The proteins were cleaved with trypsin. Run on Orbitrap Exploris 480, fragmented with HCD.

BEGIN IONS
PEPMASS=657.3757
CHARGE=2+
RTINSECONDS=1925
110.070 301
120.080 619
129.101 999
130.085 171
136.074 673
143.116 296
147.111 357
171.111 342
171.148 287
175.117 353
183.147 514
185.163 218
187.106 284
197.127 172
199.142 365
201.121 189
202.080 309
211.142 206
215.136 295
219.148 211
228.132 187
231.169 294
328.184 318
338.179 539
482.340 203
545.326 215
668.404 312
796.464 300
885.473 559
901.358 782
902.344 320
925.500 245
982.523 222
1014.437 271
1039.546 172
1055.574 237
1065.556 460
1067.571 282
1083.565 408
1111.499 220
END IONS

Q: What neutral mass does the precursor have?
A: Evaluating 2 × (m/z − 1.00728) gives 1312.737 Da.

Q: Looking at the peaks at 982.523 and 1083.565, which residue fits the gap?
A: Gap 101.042: threonine (T), residue mass 101.048.

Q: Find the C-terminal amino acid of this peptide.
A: Valine, symbol V.

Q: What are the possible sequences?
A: RVILGEQEGTLV (prob. 99%)

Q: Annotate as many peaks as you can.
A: 231.169 = y2 | 482.340 = b4 | 668.404 = b6 | 796.464 = b7 | 925.500 = b8 | 982.523 = b9 | 1083.565 = b10 | 1065.556 = b10-H2O | 1055.574 = a10

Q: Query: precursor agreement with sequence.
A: Theory gives m/z 657.3748; the error is then +1.4 ppm.

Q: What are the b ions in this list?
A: b4, b6, b7, b8, b9 and b10.

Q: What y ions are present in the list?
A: y2.

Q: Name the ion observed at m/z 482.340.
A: m/z 482.340, ion b4, the first 4 residues (RVIL), charge 1+.